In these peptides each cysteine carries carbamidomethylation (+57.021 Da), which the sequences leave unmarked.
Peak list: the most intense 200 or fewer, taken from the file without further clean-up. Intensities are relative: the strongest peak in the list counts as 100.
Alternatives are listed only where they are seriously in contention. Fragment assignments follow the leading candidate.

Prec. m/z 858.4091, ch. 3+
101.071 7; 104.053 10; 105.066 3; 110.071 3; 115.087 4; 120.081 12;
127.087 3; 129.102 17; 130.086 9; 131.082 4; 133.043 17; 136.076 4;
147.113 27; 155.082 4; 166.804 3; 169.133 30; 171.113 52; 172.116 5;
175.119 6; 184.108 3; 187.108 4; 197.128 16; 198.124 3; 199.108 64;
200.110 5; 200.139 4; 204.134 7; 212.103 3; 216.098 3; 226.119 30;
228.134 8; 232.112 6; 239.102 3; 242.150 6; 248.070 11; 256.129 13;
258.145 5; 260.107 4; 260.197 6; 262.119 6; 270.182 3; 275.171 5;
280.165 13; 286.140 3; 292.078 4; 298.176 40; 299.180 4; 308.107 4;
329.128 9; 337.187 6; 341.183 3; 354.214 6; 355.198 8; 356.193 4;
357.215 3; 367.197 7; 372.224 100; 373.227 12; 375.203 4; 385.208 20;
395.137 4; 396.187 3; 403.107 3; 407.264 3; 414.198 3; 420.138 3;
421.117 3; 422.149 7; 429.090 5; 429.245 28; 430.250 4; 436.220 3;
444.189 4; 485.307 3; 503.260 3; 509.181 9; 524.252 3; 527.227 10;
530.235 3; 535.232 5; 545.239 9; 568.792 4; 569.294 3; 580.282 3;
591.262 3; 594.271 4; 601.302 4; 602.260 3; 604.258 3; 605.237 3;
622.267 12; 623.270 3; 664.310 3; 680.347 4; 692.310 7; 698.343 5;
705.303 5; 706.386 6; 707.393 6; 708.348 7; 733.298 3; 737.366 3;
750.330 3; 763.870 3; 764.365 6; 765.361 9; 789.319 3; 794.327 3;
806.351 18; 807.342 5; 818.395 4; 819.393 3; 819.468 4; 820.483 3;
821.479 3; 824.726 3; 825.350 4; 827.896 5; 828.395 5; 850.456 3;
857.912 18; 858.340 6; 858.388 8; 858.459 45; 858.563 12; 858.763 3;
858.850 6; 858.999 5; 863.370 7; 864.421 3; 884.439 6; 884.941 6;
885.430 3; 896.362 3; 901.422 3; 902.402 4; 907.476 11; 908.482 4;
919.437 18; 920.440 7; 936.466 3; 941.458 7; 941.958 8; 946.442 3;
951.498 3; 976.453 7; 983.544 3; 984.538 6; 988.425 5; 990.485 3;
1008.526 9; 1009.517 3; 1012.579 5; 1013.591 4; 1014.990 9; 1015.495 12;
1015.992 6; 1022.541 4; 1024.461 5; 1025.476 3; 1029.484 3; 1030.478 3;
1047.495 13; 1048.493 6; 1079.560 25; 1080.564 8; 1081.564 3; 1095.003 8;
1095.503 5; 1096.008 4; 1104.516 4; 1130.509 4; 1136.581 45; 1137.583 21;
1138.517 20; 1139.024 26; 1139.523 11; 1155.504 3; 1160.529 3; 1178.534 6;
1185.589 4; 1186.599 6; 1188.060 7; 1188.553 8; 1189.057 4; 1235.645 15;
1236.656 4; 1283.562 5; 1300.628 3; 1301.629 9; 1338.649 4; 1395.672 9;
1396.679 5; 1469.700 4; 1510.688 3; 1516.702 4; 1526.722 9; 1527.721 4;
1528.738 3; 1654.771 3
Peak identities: 260.20 -> y2+ | 485.31 -> y4+ | 357.22 -> y6++ | 1008.53 -> y9+ | 698.34 -> y13++ | 1526.72 -> y14+ | 763.87 -> y14++ | 1654.77 -> y15+ | 827.90 -> y15++ | 884.44 -> y16++ | 941.46 -> y17++ | 1014.99 -> y18++ | 1095.00 -> y19++ | 1138.52 -> y20++ | 1188.06 -> y21++ | 199.11 -> b2+ | 298.18 -> b3+ | 385.21 -> b4+ | 545.24 -> b5+ | 692.31 -> b6+ | 806.35 -> b7+ | 919.44 -> b8+ | 1047.50 -> b9+ | 1178.53 -> b10+ | 988.43 -> b18++ | 280.17 -> b3-H2O+ | 367.20 -> b4-H2O+ | 527.23 -> b5-H2O+ | 789.32 -> b7-NH3+ | 901.42 -> b8-H2O+ | 902.40 -> b8-NH3+ | 1029.48 -> b9-H2O+ | 1160.53 -> b10-H2O+ | 171.11 -> a2+ | 270.18 -> a3+ | 664.31 -> a6+ | 228.13 -> internal-VGA | 354.21 -> internal-PQK | 356.19 -> internal-NIQ | 375.20 -> internal-FNI | 395.14 -> internal-SCF | 420.14 -> internal-QMC | 422.15 -> internal-CFN | 444.19 -> internal-PVSC | 503.26 -> internal-FNIQ | 509.18 -> internal-SCFN | 535.23 -> internal-CFNI | 591.26 -> internal-PVSCF | 705.30 -> internal-PVSCFN | 101.07 -> Imm-Q | 104.05 -> Imm-M | 110.07 -> Imm-H | 120.08 -> Imm-F | 133.04 -> Imm-C(cam) | 172.12 -> a2+ M+1 | 200.11 -> b2+ M+1 | 299.18 -> b3+ M+1 | 828.40 -> y15++ M+1 | 884.94 -> y16++ M+1 | 920.44 -> b8+ M+1 | 941.96 -> y17++ M+1 | 1015.50 -> y18++ M+1 | 1015.99 -> y18++ M+2 | 1048.49 -> b9+ M+1 | 1095.50 -> y19++ M+1 | 1096.01 -> y19++ M+2 | 1139.02 -> y20++ M+1 | 1139.52 -> y20++ M+2 | 1188.55 -> y21++ M+1 | 1189.06 -> y21++ M+2 | 1527.72 -> y14+ M+1
What it could be:
1) TPVSCFNIQMCVGATGHN(deam)IPQKL [likely]
2) TPVSCFNIQMCVGATGHNIPQ(deam)KL [unlikely]
The fragments leave the site open.
Source protein: Integrin alpha-IIb (ITGA2B, P08514)
Taxon: Homo sapiens

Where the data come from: The sample was obtained from Homo sapiens. Sample conditions: clinical group: histologically normal; time: adult; material: platelets; extract: SDS-PAGE gel protein fractionation; method: gel fractionation, LTQ Orbitrap Velos; fraction: 35. Precursors were fragmented using HCD.